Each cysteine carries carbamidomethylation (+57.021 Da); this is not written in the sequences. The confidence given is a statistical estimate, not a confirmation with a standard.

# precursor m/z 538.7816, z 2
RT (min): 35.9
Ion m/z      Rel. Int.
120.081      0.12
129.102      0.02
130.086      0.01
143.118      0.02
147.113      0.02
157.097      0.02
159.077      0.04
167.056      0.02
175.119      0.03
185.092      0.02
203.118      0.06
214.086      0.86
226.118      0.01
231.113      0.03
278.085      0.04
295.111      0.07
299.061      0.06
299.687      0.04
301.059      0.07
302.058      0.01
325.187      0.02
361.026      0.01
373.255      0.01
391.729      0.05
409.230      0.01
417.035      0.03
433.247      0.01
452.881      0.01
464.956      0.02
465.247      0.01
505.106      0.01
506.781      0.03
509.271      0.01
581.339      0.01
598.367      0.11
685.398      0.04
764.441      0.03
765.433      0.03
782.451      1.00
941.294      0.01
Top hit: FM[Oxidation]PSPQVVR
P(correct): 0.99
Modified residues: oxidation on M2; Error: +0.2 ppm; Matched intensity: 55%; Protein's organism: Homo sapiens; Order not fixed by the main ion series: P5-Q6
Peak annotations: imm F 120.08, int(PS-CO) 157.10, y1 175.12, int(PS) 185.09, int(PQ) 226.12, b2-CH4SO 231.11, b2 295.11, y5^2 299.69, int(PQV) 325.19, y3 373.26, y7^2 391.73, y8-CH4SO^2 433.25, y8^2 465.25, precursor-CH4SO^2 506.78, int(PSPQV) 509.27, y5-NH3 581.34, y5 598.37, y6 685.40, y7-H2O 764.44, y7 782.45

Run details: The sample is from Homo sapiens. Fragmented by HCD.